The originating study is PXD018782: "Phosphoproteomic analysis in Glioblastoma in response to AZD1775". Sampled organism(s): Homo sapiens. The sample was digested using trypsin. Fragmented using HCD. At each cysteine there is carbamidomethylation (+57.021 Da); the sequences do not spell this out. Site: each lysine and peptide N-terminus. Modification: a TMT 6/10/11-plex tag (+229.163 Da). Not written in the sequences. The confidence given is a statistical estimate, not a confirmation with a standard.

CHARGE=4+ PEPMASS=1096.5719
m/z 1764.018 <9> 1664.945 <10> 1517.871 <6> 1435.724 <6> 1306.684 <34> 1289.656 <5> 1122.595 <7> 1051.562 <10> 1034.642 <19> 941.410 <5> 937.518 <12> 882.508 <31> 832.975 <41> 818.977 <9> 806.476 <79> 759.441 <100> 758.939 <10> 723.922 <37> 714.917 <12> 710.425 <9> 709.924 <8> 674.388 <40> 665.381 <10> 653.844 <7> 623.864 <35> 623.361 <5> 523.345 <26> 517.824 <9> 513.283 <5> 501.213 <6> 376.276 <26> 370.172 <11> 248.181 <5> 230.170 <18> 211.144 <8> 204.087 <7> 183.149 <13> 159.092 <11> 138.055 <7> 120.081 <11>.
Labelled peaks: 376.276: y1, 523.345: y2, 806.476: y4, 937.518: y5, 1051.562: y6, 1122.595: y7, 1306.684: y9, 653.844: y9^2+, 1435.724: y10, 1034.642: b5, 517.824: b5^2+, 623.864: b7^2+, 674.388: b8^2+, 723.922: b9^2+, 1517.871: b10, 759.441: b10^2+, 1664.945: b11, 832.975: b11^2+, 1764.018: b12, 882.508: b12^2+, 1289.656: y9-NH3, 665.381: b8-H2O^2+, 714.917: b9-H2O^2+, 183.149: int PI-CO, 211.144: int PI, 370.172: int PSAN, 501.213: int PSANM, 120.081: imm(F), 159.092: imm(W), 230.170: whole tag
Proposed peptides:
  KIGYNPDTVAFVPISGWNGDNMLEPSANMPWFK (high, 90%)
Mass error: +2.5 ppm
Explained intensity: 90%
Bond coverage: 15 of 32
Residues the ladder does not order: K1-N5, P6-D7, P13-L23, P25-S26, P30-W31